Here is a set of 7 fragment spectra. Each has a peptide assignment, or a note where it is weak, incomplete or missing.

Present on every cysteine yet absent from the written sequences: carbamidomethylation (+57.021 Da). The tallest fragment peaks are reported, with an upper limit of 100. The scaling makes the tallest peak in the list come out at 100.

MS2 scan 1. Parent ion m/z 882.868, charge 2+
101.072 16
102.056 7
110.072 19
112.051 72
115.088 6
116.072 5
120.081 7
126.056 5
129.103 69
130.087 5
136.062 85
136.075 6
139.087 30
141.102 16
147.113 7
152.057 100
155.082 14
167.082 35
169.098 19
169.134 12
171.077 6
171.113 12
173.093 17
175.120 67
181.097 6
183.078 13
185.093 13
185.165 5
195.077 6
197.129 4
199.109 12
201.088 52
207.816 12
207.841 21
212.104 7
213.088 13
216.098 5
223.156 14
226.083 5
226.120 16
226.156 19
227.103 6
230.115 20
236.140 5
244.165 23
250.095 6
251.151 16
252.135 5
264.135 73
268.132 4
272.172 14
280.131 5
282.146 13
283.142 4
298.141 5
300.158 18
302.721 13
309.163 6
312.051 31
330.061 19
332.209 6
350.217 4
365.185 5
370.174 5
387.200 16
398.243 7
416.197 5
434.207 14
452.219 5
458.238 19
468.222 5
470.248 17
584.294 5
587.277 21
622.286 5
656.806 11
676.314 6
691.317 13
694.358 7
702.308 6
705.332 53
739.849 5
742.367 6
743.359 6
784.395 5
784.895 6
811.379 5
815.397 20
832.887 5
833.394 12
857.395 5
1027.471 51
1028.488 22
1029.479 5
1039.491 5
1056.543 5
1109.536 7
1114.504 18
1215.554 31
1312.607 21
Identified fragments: [(175.120, "y1+"), (387.200, "y3+"), (458.238, "y4+"), (587.277, "y5+"), (702.308, "y6+"), (815.397, "y7+"), (1027.471, "y9+"), (1114.504, "y10+"), (1215.554, "y11+"), (1312.607, "y12+"), (656.806, "y12++"), (705.332, "y13++"), (370.174, "y3-NH3+"), (739.849, "y14-H3PO4++"), (171.077, "b2-H2O+"), (452.219, "b5-H3PO4+"), (280.131, "internal-EAP-H2O"), (298.141, "internal-EAP"), (102.056, "E immonium")]
Hits:
  TSS[Phospho]PPTSPDIDEAPDR (prob. 0.65)
  TS[Phospho]SPPTSPDIDEAPDR (prob. 0.25)
  T[Phospho]SSPPTSPDIDEAPDR (prob. 0.10)
Observed mass: 1763.721 Da

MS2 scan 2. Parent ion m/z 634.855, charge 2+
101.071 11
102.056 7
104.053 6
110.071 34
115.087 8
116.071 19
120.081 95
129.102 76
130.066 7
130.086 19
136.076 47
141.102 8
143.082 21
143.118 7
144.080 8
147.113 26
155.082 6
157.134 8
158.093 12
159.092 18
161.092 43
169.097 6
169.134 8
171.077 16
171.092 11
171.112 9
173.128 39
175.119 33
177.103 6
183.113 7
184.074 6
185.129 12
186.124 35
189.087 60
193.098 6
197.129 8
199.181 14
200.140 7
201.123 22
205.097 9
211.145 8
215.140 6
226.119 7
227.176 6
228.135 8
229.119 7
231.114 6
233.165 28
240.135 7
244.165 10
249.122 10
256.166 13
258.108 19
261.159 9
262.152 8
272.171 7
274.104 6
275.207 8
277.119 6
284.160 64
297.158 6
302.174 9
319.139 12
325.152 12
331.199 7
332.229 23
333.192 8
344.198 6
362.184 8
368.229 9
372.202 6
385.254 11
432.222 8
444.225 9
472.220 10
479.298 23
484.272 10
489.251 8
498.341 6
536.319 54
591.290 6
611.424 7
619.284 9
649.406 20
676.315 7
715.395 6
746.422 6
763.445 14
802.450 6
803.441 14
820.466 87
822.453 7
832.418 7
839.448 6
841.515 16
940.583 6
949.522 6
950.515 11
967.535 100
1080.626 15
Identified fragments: [(147.113, "y1+"), (275.207, "y2+"), (332.229, "y3+"), (479.298, "y4+"), (536.319, "y5+"), (649.406, "y6+"), (763.445, "y7+"), (820.466, "y8+"), (967.535, "y9+"), (484.272, "y9++"), (1080.626, "y10+"), (189.087, "b2+"), (302.174, "b3+"), (129.102, "y1-H2O+"), (130.086, "y1-NH3+"), (746.422, "y7-NH3+"), (803.441, "y8-NH3+"), (950.515, "y9-NH3+"), (171.077, "b2-H2O+"), (284.160, "b3-H2O+"), (161.092, "a2+"), (143.118, "internal-LG-CO"), (171.112, "internal-LG"), (173.128, "internal-SI-CO"), (177.103, "internal-FG-CO"), (183.113, "internal-SI-H2O"), (186.124, "internal-GK"), (200.140, "internal-NL-CO"), (201.123, "internal-SI"), (205.097, "internal-FG"), (228.135, "internal-NL"), (233.165, "internal-IF-CO"), (261.159, "internal-IF"), (319.139, "internal-FGN"), (333.192, "internal-FGK"), (432.222, "internal-IFGN"), (120.081, "F immonium")]
Hits:
  TSIFGNLGFGKK (prob. 0.99)
Modifications: none
Cleavages seen: 10 of 11
Observed mass: 1267.695 Da

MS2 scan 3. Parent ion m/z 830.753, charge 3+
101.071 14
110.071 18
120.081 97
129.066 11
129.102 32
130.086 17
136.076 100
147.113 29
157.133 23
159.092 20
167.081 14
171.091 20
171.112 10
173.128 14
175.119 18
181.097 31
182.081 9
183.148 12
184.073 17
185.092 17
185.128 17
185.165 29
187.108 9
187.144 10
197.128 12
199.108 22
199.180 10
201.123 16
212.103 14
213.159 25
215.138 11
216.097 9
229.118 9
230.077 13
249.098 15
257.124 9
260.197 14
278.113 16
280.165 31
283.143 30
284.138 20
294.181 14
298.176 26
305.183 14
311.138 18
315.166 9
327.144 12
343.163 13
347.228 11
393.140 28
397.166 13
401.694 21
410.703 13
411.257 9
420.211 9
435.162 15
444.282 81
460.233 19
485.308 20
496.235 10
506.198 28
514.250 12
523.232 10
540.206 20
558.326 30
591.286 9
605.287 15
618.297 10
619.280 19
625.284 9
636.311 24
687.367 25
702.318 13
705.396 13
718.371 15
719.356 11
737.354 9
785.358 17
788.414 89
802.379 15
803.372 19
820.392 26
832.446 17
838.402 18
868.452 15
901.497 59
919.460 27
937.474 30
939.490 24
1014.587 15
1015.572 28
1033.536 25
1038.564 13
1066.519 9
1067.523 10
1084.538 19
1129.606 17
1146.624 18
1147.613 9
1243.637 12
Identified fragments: [(147.113, "y1+"), (260.197, "y2+"), (347.228, "y3+"), (444.282, "y4+"), (558.326, "y5+"), (687.367, "y6+"), (788.414, "y7+"), (901.497, "y8+"), (1014.587, "y9+"), (1129.606, "y10+"), (1243.637, "y11+"), (523.232, "b5+"), (636.311, "b6+"), (737.354, "b7+"), (838.402, "b8+"), (937.474, "b9+"), (1084.538, "b10+"), (129.102, "y1-H2O+"), (130.086, "y1-NH3+"), (868.452, "y15-H2O++"), (249.098, "b2-NH3+"), (435.162, "b4-NH3+"), (506.198, "b5-NH3+"), (618.297, "b6-H2O+"), (619.280, "b6-NH3+"), (719.356, "b7-H2O+"), (820.392, "b8-H2O+"), (410.703, "b8-H2O++"), (919.460, "b9-H2O+"), (460.233, "b9-H2O++"), (1066.519, "b10-H2O+"), (1067.523, "b10-NH3+"), (101.071, "a1+"), (157.133, "internal-AI-CO"), (167.081, "internal-PS-H2O"), (173.128, "internal-TV-CO"), (185.092, "internal-PS"), (185.128, "internal-AI"), (187.144, "internal-IT-CO"), (197.128, "internal-IT-H2O"), (201.123, "internal-TV"), (212.103, "internal-NP"), (215.138, "internal-IT"), (229.118, "internal-DL"), (230.077, "internal-ND"), (278.113, "internal-YN"), (280.165, "internal-PSL-H2O"), (283.143, "internal-FY-CO"), (298.176, "internal-PSL"), (311.138, "internal-FY"), (343.163, "internal-NDL"), (393.140, "internal-YND"), (540.206, "internal-FYND"), (110.071, "H immonium"), (120.081, "F immonium"), (136.076, "Y immonium")]
Hits:
  QHGEAITTVFYNDLITENPSLK (prob. 0.99)
Modifications: none
Cleavages seen: 17 of 21
Observed mass: 2489.237 Da

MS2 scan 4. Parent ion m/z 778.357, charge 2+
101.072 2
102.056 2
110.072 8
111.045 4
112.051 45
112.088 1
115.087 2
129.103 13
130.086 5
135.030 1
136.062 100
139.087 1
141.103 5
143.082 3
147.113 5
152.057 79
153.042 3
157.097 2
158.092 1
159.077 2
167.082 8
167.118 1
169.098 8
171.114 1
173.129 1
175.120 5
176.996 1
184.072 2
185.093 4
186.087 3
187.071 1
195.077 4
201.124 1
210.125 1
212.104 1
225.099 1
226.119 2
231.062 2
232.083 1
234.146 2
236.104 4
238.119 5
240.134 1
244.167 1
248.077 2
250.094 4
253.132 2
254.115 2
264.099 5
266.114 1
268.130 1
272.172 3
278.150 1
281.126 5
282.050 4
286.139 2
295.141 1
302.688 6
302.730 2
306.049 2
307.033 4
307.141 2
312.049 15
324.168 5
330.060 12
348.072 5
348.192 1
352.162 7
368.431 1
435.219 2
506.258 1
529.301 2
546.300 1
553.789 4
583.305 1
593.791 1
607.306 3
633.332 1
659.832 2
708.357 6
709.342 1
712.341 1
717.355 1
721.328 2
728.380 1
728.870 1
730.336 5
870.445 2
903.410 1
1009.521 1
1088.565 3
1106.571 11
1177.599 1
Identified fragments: [(147.113, "y1+"), (348.192, "y3+"), (435.219, "y4+"), (506.258, "y5+"), (607.306, "y6+"), (708.357, "y7+"), (1009.521, "y10+"), (1106.571, "y11+"), (553.789, "y11++"), (1177.599, "y12+"), (721.328, "y14++"), (282.050, "b2+"), (129.103, "y1-H2O+"), (130.086, "y1-NH3+"), (1088.565, "y11-H2O+"), (712.341, "y14-H2O++"), (184.072, "b2-H3PO4+"), (281.126, "b3-H3PO4+"), (352.162, "b4-H3PO4+")]
Hits:
  NS[Phospho]PAPSTITTASSNK (prob. 0.90)
Modifications: phosphorylation on S2
Cleavages seen: 11 of 14
Observed mass: 1554.699 Da

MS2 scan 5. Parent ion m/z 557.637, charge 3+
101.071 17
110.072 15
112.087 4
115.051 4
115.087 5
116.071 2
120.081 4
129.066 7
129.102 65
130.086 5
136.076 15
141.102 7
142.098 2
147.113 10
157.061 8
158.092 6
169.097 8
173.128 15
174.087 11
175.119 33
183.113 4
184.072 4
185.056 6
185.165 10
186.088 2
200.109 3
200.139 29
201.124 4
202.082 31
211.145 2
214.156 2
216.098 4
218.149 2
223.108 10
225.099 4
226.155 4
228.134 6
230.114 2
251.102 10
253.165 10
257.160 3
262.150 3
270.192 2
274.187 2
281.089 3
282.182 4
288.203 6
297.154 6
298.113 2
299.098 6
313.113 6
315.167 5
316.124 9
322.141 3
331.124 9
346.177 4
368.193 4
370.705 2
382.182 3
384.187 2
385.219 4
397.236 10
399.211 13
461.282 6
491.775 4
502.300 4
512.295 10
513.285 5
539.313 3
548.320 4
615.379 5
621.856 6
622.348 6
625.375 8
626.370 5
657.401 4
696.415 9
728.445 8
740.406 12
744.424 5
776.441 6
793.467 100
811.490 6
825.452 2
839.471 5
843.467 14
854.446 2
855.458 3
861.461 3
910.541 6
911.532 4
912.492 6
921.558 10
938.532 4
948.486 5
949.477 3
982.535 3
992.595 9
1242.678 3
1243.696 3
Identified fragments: [(175.119, "y1+"), (262.150, "y2+"), (399.211, "y3+"), (200.109, "y3++"), (512.295, "y4+"), (625.375, "y5+"), (696.415, "y6+"), (793.467, "y7+"), (397.236, "y7++"), (921.558, "y8+"), (461.282, "y8++"), (992.595, "y9+"), (1242.678, "y11+"), (621.856, "y11++"), (202.082, "b2+"), (316.124, "b3+"), (158.092, "y1-NH3+"), (382.182, "y3-NH3+"), (776.441, "y7-NH3+"), (184.072, "b2-H2O+"), (185.056, "b2-NH3+"), (298.113, "b3-H2O+"), (299.098, "b3-NH3+"), (174.087, "a2+"), (141.102, "internal-PA-CO"), (169.097, "internal-PA"), (173.128, "internal-IS-CO"), (183.113, "internal-IS-H2O"), (200.139, "internal-AK"), (201.124, "internal-IS"), (223.108, "internal-SY-CO"), (225.099, "internal-HS"), (226.155, "internal-KP"), (228.134, "internal-NI"), (251.102, "internal-SY"), (282.182, "internal-PAL"), (297.154, "internal-SNI-H2O"), (315.167, "internal-SNI"), (322.141, "internal-SYA"), (110.072, "H immonium"), (112.087, "R-NH3 immonium"), (136.076, "Y immonium")]
Hits:
  NSNISYAKPALIHSR (prob. 0.99)
Modifications: none
Cleavages seen: 12 of 14
Observed mass: 1669.889 Da

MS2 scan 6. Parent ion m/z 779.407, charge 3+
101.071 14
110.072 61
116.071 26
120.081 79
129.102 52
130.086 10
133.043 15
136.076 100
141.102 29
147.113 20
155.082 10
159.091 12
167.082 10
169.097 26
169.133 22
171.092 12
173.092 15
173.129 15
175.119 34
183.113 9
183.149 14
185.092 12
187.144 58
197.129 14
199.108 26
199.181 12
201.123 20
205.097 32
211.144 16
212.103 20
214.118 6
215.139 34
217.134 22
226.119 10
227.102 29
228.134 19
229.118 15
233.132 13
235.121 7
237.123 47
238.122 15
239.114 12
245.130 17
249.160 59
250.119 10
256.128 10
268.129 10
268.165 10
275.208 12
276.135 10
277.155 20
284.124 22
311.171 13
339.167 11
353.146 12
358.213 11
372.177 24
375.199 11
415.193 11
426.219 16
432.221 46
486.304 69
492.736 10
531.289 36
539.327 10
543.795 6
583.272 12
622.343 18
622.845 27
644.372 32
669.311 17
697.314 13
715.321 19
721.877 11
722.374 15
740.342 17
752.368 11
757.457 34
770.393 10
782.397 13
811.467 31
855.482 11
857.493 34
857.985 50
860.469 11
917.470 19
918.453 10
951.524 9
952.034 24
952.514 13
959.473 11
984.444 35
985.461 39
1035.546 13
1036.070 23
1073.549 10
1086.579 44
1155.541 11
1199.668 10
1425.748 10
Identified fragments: [(147.113, "y1+"), (375.199, "y4+"), (432.221, "y5+"), (531.289, "y6+"), (644.372, "y7+"), (757.457, "y8+"), (1199.668, "y14+"), (173.092, "b2+"), (715.321, "b7+"), (129.102, "y1-H2O+"), (130.086, "y1-NH3+"), (415.193, "y5-NH3+"), (155.082, "b2-H2O+"), (268.165, "b3-H2O+"), (583.272, "b6-H2O+"), (697.314, "b7-H2O+")]
Hits:
  ATIDAENPVPEGSAGGIIIVGGNGK (prob. 0.90)
Modifications: none
Cleavages seen: 9 of 24
Observed mass: 2335.199 Da

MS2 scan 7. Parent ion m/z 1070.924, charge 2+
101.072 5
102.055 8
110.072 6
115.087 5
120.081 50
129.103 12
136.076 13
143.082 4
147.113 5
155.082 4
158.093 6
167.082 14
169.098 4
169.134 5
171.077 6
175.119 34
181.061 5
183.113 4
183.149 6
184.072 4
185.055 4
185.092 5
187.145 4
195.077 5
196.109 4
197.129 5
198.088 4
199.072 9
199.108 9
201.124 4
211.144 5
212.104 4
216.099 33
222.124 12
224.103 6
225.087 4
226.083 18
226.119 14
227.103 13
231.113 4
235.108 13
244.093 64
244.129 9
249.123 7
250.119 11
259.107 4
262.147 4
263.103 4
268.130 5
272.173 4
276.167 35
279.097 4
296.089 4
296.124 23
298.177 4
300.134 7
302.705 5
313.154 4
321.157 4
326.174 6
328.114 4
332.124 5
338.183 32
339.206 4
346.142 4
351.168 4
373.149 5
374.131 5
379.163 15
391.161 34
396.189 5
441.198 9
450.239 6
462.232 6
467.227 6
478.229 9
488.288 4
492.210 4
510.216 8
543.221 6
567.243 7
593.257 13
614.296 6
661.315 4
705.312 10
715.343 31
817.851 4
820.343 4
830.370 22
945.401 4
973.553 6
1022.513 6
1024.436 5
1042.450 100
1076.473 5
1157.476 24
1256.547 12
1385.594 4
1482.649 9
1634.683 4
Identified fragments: [(175.119, "y1+"), (338.183, "y2+"), (467.227, "y3+"), (614.296, "y4+"), (715.343, "y5+"), (830.370, "y6+"), (945.401, "y7+"), (1042.450, "y8+"), (1157.476, "y9+"), (1256.547, "y10+"), (1385.594, "y11+"), (1482.649, "y12+"), (244.093, "b2+"), (391.161, "b3+"), (492.210, "b4+"), (158.093, "y1-NH3+"), (321.157, "y2-NH3+"), (1024.436, "y8-H2O+"), (226.083, "b2-H2O+"), (373.149, "b3-H2O+"), (374.131, "b3-NH3+"), (216.099, "a2+"), (199.108, "internal-PE-CO"), (227.103, "internal-PE"), (231.113, "internal-FT-H2O"), (249.123, "internal-FT"), (326.174, "internal-PEV"), (328.114, "internal-DPD"), (441.198, "internal-PEVD"), (102.055, "E immonium"), (120.081, "F immonium"), (136.076, "Y immonium")]
Hits:
  NEFTS[Phospho]PEVDPDDTFEYR (prob. 0.95)
Modifications: phosphorylation on S5
Cleavages seen: 15 of 16
Observed mass: 2139.833 Da

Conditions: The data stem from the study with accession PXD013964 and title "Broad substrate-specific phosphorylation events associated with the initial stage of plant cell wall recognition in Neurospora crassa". Taxonomy: Neurospora crassa. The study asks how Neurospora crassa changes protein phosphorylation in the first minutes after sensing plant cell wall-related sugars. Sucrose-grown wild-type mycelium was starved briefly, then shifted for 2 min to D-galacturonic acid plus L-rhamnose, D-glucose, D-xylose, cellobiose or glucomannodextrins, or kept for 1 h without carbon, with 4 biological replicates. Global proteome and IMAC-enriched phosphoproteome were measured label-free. Cleaved with trypsin. Instrument of acquisition: Q Exactive.